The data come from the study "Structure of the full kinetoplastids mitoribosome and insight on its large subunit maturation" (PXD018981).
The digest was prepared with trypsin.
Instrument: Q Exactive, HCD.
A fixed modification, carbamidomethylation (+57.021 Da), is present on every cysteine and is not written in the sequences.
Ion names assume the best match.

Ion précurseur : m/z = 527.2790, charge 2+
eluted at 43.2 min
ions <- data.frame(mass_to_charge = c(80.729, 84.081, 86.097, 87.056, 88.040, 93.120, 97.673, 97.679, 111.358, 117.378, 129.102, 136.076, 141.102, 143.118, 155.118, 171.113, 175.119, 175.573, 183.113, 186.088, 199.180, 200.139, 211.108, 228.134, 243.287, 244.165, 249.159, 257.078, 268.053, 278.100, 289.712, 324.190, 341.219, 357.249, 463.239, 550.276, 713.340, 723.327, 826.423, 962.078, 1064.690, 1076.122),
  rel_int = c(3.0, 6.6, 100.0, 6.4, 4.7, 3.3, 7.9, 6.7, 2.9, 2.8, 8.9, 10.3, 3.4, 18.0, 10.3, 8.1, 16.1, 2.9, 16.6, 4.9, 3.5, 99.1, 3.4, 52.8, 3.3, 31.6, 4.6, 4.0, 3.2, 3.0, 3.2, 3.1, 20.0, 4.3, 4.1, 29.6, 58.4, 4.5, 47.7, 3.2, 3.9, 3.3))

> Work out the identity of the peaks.
175.119: y(1); 550.276: y(4); 713.340: y(5); 826.423: y(6); 228.134: b(2); 341.219: b(3); 211.108: b(2)-NH3; 324.190: b(3)-NH3; 87.056: a(1); 200.139: a(2); 84.081: imm. K-NH3; 86.097: imm. L/I; 136.076: imm. Y

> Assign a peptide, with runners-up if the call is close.
  NLLYSCKR (0.99)

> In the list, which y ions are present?
y1, y4, y5 and y6.